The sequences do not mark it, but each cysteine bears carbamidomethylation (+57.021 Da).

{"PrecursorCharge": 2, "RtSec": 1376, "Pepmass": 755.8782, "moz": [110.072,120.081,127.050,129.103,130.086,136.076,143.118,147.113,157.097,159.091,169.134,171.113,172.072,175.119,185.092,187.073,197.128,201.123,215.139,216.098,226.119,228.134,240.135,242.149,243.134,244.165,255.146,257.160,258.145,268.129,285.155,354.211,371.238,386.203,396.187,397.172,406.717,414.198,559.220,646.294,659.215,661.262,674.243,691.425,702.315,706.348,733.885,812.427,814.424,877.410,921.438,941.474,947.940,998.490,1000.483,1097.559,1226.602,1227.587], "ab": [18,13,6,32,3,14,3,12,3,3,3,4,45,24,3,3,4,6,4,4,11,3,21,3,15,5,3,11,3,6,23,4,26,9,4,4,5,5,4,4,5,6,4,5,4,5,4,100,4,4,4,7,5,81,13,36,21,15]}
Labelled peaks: 175.119 = y1, 371.238 = y3, 812.427 = y7, 406.717 = y7(2+), 941.474 = y8, 998.490 = y9, 1097.559 = y10, 1226.602 = y11, 172.072 = b2, 285.155 = b3, 414.198 = b4, 354.211 = y3-NH3, 268.129 = b3-NH3, 396.187 = b4-H2O, 397.172 = b4-NH3, 257.160 = a3, 386.203 = a4, 129.103 = int(VG-CO), 157.097 = int(VG), 169.134 = int(PV-CO), 187.073 = int(GE), 197.128 = int(PV), 215.139 = int(LE-CO), 216.098 = int(QS), 226.119 = int(PQ), 228.134 = int(NL), 243.134 = int(LE)
Likeliest peptide: GNLEVGEPQSEPVR
Probability correct: 99%
Formula: C63H103N19O24; Theoretical neutral mass: 1509.7423 Da; Share of listed intensity explained: 70%; Cleavages seen: 8 of 13; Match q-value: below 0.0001; Protein's organism: Homo sapiens; Measured neutral mass: 1509.742 Da

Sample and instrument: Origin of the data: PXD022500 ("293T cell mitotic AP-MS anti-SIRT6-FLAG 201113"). Source species: Homo sapiens. Sample details: strain: HEK293T; material: cells; treatment: paclitaxel (mitotic arrest); time: mitosis; medium: DMEM with 10% fetal bovine serum; extract: anti-FLAG immunoprecipitation, in-gel digest. The proteins underwent trypsin digestion. The instrument in this experiment was Q Exactive HF; ions were fragmented by HCD.